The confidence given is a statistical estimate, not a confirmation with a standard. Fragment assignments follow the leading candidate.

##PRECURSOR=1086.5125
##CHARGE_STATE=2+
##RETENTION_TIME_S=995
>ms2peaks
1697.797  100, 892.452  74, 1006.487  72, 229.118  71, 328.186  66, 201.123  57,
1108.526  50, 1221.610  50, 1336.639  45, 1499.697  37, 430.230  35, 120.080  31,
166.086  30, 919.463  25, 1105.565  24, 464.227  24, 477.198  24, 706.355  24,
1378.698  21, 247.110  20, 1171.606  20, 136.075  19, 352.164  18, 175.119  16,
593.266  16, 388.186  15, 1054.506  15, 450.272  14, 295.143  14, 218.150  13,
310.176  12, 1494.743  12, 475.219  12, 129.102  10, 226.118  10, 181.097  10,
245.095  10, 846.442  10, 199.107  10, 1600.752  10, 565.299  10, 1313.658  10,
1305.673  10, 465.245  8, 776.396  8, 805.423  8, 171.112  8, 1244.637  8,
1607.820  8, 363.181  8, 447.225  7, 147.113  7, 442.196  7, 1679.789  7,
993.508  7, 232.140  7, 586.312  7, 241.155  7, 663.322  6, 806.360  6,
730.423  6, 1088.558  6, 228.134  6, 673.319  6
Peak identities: 175.119 [y1 +R]; 232.140 [y2 +G]; 363.181 [y3 +M]; 464.227 [y4 +T]; 593.266 [y5 +E]; 706.355 [y6 +L]; 805.423 [y7 +V]; 892.452 [y8 +S]; 1108.526 [y10 +TD]; 1221.610 [y11 +L]; 1336.639 [y12 +D]; 1499.697 [y13 +Y]; 1600.752 [y14 +T]; 1697.797 [y15 +P]; 229.118 [b2 +DI]; 328.186 [b3 +V]; 475.219 [b4 +M[+15.9949]]; 673.319 [b6 +PT]; 1679.789 [y15-18]; 310.176 [b3-18]; 201.123 [a2]; 447.225 [a4]; 1054.506 [p-64(2+)]; 171.112 [int(PT-28)]; 181.097 [int(PT-18)]; 199.107 [int(PT)]; 245.095 [int(M[+15.9949]P)]; 247.110 [int(VM[+15.9949])]; 477.198 [int(PTYD)]; 136.075 [imm Y]
ID: DIVM[+15.9949]PTYDLTDSVLETMGR, probability 99%
Chemical formula: C92H150N22O34S2
Monoisotopic mass: 2171.0126 Da
Precursor error: -1.0 ppm
Share of listed intensity explained: 62%
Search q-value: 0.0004
Precursor neutral mass: 2171.010 Da

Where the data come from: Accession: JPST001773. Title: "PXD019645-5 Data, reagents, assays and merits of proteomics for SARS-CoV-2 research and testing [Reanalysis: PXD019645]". Proteins were digested with trypsin. The instrument was Orbitrap Fusion Lumos.